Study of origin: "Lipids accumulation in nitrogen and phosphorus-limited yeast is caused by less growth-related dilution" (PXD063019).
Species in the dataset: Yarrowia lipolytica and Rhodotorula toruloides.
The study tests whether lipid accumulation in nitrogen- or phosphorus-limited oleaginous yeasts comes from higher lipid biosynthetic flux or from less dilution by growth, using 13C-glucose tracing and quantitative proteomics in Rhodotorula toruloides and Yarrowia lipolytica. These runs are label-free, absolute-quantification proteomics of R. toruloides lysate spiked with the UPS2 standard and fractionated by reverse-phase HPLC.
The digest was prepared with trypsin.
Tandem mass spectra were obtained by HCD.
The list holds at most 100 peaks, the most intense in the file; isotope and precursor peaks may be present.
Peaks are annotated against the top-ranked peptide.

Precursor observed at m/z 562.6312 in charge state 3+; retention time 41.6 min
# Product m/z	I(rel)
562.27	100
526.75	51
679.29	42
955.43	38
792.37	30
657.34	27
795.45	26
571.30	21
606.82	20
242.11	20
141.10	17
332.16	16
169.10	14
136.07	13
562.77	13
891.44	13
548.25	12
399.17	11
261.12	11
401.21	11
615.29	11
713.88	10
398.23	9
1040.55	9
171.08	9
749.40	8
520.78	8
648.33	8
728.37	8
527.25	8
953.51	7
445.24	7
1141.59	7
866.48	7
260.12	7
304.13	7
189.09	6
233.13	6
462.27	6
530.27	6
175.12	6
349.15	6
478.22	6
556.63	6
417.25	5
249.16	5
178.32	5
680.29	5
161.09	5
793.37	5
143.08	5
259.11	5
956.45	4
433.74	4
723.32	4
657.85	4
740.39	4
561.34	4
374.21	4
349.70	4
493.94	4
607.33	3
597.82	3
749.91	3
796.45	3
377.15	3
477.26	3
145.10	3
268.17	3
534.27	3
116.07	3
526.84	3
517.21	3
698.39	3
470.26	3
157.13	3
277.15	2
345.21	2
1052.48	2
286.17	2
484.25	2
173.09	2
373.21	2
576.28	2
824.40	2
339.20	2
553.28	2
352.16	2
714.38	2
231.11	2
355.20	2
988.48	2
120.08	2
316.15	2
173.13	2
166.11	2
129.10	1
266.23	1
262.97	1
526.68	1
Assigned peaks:
y(1) +R: 175.12
y(4) +LSS: 462.27
y(6) +HV: 698.39
y(6)(2+): 349.70
y(7) +P: 795.45
y(7)(2+): 398.23
y(8) +A: 866.48
y(8)(2+): 433.74
y(9) +S: 953.51
y(9)(2+): 477.26
y(10) +S: 1040.55
y(10)(2+): 520.78
y(11) +T: 1141.59
y(11)(2+): 571.30
y(12)(2+) +A: 606.82
y(13)(2+) +T: 657.34
y(14)(2+) +L: 713.88
y(15)(2+) +A: 749.40
b(2) +ST: 189.09
b(3) +A: 260.12
b(4) +L: 373.21
b(10): 891.44
b(11) +P: 988.48
y(3)-17: 332.16
y(4)-17: 445.24
y(12)-18(2+): 597.82
y(13)-18(2+): 648.33
y(15)-18(2+): 740.39
b(2)-18: 171.08
b(3)-18: 242.11
b(4)-18: 355.20
a(2): 161.09
a(4): 345.21
p-18(3+): 556.63
AP-28 internal: 141.10
TA-28 internal: 145.10
AP internal: 169.10
TA internal: 173.09
TAL-18 internal: 268.17
TAL internal: 286.17
y(12)(2+) isotope: 607.33
y(13)(2+) isotope: 657.85
y(15)(2+) isotope: 749.91
y(7) isotope: 796.45
Candidates:
1. STALTATSSAPHVLSSR (very strong)
Mods: none | Molecular formula: C70H120N22O26 | Calculated mass: 1684.8744 Da | Share of listed intensity explained: 42% | Bonds covered: 12 of 16 | Organism: Rhodotorula toruloides